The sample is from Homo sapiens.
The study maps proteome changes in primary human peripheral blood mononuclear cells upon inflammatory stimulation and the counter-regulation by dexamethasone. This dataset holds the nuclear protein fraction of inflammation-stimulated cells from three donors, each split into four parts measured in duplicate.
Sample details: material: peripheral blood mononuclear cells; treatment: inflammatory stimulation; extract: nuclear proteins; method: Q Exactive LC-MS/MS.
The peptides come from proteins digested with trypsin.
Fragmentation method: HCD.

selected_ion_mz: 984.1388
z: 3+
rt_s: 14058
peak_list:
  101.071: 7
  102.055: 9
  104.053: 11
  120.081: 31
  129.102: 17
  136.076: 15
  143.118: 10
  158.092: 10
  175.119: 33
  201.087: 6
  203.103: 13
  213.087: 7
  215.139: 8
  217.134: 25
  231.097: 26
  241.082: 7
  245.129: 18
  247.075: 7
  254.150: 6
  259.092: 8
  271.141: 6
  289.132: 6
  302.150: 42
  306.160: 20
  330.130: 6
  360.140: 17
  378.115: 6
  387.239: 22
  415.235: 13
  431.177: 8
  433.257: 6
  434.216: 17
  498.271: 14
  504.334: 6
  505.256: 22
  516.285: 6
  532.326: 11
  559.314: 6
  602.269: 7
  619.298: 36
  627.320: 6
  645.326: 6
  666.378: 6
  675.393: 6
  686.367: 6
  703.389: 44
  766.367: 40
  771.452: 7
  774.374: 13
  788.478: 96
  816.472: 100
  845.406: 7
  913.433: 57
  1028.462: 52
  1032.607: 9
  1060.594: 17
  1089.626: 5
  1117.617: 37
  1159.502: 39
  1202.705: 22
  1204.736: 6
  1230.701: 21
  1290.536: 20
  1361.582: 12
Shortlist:
1. RLYVGNIPFGITEEAMMDFFNAQMR (near certain, 99%)
Modified residues: none
Precursor mass error: -1.0 ppm
Matched intensity: 90%
Bond coverage: 19 of 24
Source protein: Splicing factor U2AF 65 kDa subunit (U2AF2, P26368)
Protein's organism: Homo sapiens
Neutral mass: 2949.395 Da
Peaks accounted for:
mz,ion
175.119,y1
306.160,y2
434.216,y3
505.256,y4
619.298,y5
766.367,y6
913.433,y7
1028.462,y8
1159.502,y9
1290.536,y10
1361.582,y11
433.257,b3
217.134,b3 2+
532.326,b4
703.389,b6
816.472,b7
1060.594,b9
1117.617,b10
559.314,b10 2+
1230.701,b11
666.378,b12 2+
158.092,y1-NH3
289.132,y2-NH3
602.269,y5-NH3
686.367,b6-NH3
675.393,a6
788.478,a7
1089.626,a10
1202.705,a11
201.087,internal EA
203.103,internal TE-CO
213.087,internal TE-H2O
215.139,internal IT
231.097,internal TE
241.082,internal EE-H2O
245.129,internal PF
247.075,internal MD
259.092,internal EE
271.141,internal VGN
302.150,internal PFG
330.130,internal EEA
360.140,internal TEE
378.115,internal MMD
415.235,internal IPFG
431.177,internal TEEA
516.285,internal PFGIT
645.326,internal PFGITE
101.071,Q immonium
102.055,E immonium
104.053,M immonium
120.081,F immonium
136.076,Y immonium